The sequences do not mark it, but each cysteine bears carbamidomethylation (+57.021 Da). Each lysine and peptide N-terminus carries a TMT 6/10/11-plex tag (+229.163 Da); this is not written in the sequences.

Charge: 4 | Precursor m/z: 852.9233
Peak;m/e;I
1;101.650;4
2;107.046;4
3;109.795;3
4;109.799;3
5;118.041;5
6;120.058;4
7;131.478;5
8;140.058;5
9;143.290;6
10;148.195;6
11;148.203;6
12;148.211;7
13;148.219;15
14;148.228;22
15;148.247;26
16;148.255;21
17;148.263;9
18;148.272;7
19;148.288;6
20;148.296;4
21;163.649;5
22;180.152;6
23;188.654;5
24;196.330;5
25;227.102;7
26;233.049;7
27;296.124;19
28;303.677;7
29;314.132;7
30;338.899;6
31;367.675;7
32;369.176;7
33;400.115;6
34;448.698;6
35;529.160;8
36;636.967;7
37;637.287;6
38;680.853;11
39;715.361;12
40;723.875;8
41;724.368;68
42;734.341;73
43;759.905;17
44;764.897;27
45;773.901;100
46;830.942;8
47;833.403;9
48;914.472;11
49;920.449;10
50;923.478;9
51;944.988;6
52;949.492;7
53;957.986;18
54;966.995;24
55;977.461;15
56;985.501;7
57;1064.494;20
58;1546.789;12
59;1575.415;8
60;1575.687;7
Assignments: {"637.287": "y7", "734.341": "y8", "367.675": "y8(2+)", "833.403": "y9", "920.449": "y10", "977.461": "y11", "1064.494": "y12", "680.853": "b8(2+)", "724.368": "b9(2+)", "1546.789": "b10", "773.901": "b10(2+)", "923.478": "b13(2+)", "966.995": "b14(2+)", "715.361": "b9-H2O(2+)", "764.897": "b10-H2O(2+)", "914.472": "b13-H2O(2+)", "957.986": "b14-H2O(2+)", "227.102": "int PE", "296.124": "int PSE-H2O", "314.132": "int PSE"}
Peptide matches:
  EDKSPSEESVPTTSPESVSGSVPSSGSSGR 90%
PTMs: only the fixed ones
Theoretical neutral mass: 3407.6582 Da
Backbone bonds with an ion: 11 of 29
Neutral mass: 3407.664 Da
Order taken from the database: E1-E8, P11-T13, P15-V18, S24-R30

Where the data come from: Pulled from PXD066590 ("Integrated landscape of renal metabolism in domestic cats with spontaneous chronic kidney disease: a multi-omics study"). Derived from Felis catus. The sample: material: kidney cortex. Proteolysis was carried out with trypsin. Spectra were acquired on Orbitrap Fusion Lumos.